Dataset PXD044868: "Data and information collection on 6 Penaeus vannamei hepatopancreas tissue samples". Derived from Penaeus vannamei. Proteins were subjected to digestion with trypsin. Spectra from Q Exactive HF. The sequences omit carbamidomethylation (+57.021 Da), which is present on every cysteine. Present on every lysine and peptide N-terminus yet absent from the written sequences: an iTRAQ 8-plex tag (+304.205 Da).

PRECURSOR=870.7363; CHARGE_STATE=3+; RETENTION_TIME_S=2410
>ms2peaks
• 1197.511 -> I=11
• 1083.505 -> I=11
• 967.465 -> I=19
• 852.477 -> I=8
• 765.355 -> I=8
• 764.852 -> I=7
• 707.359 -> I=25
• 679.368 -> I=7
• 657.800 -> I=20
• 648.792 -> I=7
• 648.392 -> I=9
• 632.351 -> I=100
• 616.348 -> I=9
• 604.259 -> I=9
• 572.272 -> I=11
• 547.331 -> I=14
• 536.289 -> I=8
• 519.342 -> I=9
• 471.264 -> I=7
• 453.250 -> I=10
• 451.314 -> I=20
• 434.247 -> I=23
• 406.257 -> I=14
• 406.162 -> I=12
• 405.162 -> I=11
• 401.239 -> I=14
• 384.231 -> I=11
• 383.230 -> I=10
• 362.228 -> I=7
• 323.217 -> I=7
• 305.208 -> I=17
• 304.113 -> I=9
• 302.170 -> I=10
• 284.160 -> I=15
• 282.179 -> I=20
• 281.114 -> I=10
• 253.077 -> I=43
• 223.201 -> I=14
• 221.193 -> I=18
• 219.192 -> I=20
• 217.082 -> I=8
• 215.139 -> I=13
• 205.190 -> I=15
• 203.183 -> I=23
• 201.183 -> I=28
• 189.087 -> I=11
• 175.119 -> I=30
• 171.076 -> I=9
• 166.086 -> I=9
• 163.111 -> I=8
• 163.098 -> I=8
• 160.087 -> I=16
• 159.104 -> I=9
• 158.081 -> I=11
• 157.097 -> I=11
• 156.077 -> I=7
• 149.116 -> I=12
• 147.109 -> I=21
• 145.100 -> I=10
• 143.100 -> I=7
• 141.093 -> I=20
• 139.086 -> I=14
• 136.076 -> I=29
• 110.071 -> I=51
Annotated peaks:
* 110.071 = imm. H
* 136.076 = imm. Y
* 175.119 = y1
* 406.257 = a1
* 434.247 = b1
* 519.342 = a2
* 547.331 = b2
* 572.272 = b7^2
* 632.351 = y5
* 648.792 = y11^2
* 657.800 = b9^2
* 679.368 = a3
* 707.359 = b3
* 764.852 = b11^2
* 765.355 = b11^2 isotope
* 967.465 = y8
* 1197.511 = y10
Assignment: ELCPSHDGNVN[Deamidated]N[Deamidated]YGDPFNVR
P(correct): 75%
Competing matches: ELCPSHDGNVN[Deamidated]NYGDPFNVR as its M+1 isotope 15%; ELCPSHDGNVNN[Deamidated]YGDPFNVR as its M+1 isotope 5%
The extra dalton could be deamidation or an isotope peak.